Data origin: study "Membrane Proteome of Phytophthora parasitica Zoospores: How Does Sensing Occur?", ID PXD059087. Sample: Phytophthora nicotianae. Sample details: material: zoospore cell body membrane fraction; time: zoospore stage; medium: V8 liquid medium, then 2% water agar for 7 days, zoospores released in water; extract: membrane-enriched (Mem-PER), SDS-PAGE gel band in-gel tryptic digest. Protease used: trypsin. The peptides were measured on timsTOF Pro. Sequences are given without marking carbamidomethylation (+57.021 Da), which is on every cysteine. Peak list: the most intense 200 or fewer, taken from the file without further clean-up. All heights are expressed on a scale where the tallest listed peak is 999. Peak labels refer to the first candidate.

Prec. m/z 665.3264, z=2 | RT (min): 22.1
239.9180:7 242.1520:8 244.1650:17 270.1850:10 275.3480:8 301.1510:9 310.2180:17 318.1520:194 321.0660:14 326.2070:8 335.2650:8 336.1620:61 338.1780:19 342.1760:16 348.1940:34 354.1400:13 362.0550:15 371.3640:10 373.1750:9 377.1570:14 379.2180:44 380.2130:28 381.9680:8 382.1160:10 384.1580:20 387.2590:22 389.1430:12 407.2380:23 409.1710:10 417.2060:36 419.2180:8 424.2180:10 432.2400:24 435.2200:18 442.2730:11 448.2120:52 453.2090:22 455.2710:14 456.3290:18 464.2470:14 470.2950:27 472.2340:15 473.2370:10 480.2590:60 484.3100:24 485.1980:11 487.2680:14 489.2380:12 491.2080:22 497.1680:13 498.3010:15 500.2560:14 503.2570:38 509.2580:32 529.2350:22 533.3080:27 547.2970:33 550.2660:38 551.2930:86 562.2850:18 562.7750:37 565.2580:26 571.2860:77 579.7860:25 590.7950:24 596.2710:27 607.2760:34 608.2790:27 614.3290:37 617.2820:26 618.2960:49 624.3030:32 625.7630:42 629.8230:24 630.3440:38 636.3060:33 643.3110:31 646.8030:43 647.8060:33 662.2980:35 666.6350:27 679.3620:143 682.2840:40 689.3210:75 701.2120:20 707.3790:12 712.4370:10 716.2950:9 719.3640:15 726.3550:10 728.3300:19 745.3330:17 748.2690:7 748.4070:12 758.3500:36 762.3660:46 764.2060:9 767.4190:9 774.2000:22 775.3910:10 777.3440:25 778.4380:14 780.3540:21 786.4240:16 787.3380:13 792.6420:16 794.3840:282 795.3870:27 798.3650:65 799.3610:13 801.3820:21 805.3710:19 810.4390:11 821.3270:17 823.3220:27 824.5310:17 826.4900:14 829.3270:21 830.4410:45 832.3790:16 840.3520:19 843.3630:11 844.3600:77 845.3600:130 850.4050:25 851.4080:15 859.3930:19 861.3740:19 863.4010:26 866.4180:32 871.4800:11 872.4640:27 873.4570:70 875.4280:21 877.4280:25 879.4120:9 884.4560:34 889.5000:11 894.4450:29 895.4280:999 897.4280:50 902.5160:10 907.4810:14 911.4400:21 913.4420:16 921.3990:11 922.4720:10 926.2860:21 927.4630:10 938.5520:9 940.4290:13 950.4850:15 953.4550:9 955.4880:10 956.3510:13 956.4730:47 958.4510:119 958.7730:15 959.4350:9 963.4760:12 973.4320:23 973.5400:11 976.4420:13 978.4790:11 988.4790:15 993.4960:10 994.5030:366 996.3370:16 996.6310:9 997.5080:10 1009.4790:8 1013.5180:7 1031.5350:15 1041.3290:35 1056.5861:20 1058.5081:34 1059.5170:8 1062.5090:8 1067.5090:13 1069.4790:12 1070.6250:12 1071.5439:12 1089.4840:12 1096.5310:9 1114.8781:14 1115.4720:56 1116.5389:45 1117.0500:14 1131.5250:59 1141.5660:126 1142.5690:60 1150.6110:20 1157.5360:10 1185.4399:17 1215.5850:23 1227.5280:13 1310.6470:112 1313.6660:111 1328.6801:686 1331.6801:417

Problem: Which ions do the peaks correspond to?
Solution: y8+ 895.4280; y9+ 994.5030; y7+ 794.3840; b3-H2O+ 318.1520; y6+ 679.3620; y10+ 1141.5660; y5+ 551.2930; y10++ 571.2860; b3+ 336.1620; y10+ isotope 1142.5690; y4+ 480.2590; y8++ 448.2120; y10-NH3++ 562.7750; b4-H2O+ 417.2060; internal TFV 348.1940; y7+ isotope 795.3870; y8-H2O+ 877.4280; b8+ 850.4050; y7-NH3+ 777.3440; y10-H2O++ 562.2850; b4+ 435.2200; b8-H2O+ 832.3790; b8+ isotope 851.4080; y9-NH3++ 489.2380; internal QAT 301.1510

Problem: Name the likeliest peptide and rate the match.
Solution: STFVTDQATGFR, 0.99